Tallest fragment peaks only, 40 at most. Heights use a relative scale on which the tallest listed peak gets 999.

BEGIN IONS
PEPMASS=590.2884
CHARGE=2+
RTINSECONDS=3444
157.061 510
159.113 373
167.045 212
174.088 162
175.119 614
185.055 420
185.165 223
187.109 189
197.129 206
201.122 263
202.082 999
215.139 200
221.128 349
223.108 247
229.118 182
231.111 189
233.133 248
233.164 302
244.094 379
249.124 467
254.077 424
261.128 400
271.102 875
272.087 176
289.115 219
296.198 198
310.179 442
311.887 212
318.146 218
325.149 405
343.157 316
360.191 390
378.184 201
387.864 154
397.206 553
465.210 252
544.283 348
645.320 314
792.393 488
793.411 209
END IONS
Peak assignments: a2 (174.088); b2-NH3 (185.055); b2 (202.082); b3-H2O (271.102); b3-NH3 (272.087); b3 (289.115); y2 (310.179); y3 (397.206); y4 (544.283); y5 (645.320); y6 (792.393)
Rank 1: SNSVFTFSYK
ID confidence: 99%
Mods: none | Chemical formula: C55H78N12O17 | Precursor mass error: +1.2 ppm | Intensity explained: 37% | Bonds covered: 7 of 9 | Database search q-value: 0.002 | Neutral mass: 1178.562 Da

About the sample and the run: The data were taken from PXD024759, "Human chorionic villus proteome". This one is from Homo sapiens. Sample details: material: chorionic villus. Digestion of the proteins employed trypsin. Spectrometer: Q Exactive.